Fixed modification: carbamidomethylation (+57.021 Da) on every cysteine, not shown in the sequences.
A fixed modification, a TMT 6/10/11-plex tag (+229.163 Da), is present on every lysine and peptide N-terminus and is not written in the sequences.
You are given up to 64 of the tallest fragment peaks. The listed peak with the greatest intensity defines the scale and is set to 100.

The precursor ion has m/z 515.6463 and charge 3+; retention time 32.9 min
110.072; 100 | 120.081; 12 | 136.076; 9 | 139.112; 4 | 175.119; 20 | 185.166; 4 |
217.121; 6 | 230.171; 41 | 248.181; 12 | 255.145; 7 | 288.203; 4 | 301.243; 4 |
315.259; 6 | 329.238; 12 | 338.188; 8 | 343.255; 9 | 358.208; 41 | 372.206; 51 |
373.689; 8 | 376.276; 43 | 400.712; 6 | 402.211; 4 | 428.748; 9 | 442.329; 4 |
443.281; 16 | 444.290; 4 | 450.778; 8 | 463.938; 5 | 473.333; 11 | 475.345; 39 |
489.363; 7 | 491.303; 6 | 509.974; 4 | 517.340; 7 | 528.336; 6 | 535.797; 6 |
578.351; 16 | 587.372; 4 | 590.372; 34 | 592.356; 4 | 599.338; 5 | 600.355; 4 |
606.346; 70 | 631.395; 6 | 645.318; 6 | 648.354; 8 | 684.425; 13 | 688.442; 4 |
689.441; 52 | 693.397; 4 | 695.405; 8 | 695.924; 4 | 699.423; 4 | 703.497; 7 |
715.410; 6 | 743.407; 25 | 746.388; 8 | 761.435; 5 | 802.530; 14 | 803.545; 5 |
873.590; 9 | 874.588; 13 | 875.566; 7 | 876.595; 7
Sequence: VNYHIVDVK
Reliability: 0.99
Modifications: only the fixed ones
Formula: C66[13C]8H119N15[15N]2O18
Intensity explained: 62%
Cleavages seen: 8 of 8
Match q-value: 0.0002
Marked peaks:
110.072; 100 "H immonium" | 120.081; 12 "unassigned" | 136.076; 9 "Y immonium" | 139.112; 4 "unassigned" | 175.119; 20 "unassigned" | 185.166; 4 "unassigned" |
217.121; 6 "unassigned" | 230.171; 41 "whole tag" | 248.181; 12 "unassigned" | 255.145; 7 "unassigned" | 288.203; 4 "unassigned" | 301.243; 4 "a1" |
315.259; 6 "unassigned" | 329.238; 12 "b1" | 338.188; 8 "unassigned" | 343.255; 9 "unassigned" | 358.208; 41 "unassigned" | 372.206; 51 "b4²⁺" |
373.689; 8 "unassigned" | 376.276; 43 "y1" | 400.712; 6 "unassigned" | 402.211; 4 "unassigned" | 428.748; 9 "b5²⁺" | 442.329; 4 "unassigned" |
443.281; 16 "b2" | 444.290; 4 "unassigned" | 450.778; 8 "unassigned" | 463.938; 5 "unassigned" | 473.333; 11 "unassigned" | 475.345; 39 "y2" |
489.363; 7 "unassigned" | 491.303; 6 "unassigned" | 509.974; 4 "precursor-NH3³⁺" | 517.340; 7 "unassigned" | 528.336; 6 "unassigned" | 535.797; 6 "b7²⁺" |
578.351; 16 "a3" | 587.372; 4 "unassigned" | 590.372; 34 "y3" | 592.356; 4 "unassigned" | 599.338; 5 "unassigned" | 600.355; 4 "unassigned" |
606.346; 70 "b3" | 631.395; 6 "unassigned" | 645.318; 6 "unassigned" | 648.354; 8 "unassigned" | 684.425; 13 "unassigned" | 688.442; 4 "unassigned" |
689.441; 52 "y4" | 693.397; 4 "unassigned" | 695.405; 8 "unassigned" | 695.924; 4 "unassigned" | 699.423; 4 "unassigned" | 703.497; 7 "unassigned" |
715.410; 6 "a4" | 743.407; 25 "b4" | 746.388; 8 "unassigned" | 761.435; 5 "unassigned" | 802.530; 14 "y5" | 803.545; 5 "unassigned" |
873.590; 9 "unassigned" | 874.588; 13 "unassigned" | 875.566; 7 "unassigned" | 876.595; 7 "unassigned"

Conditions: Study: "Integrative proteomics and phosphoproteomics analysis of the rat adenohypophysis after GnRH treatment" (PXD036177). This sample is of Rattus norvegicus origin. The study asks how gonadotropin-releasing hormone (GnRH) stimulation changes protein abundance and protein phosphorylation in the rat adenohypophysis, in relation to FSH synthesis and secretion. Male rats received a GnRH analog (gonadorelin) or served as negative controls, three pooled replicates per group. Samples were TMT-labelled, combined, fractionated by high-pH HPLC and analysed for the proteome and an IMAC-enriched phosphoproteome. Sample details: material: adenohypophysis; multiplexed conditions: negative control and GnRH (gonadorelin) treated. Enzyme used for proteolysis: trypsin. Fragmentation: HCD; instrument: Q Exactive HF.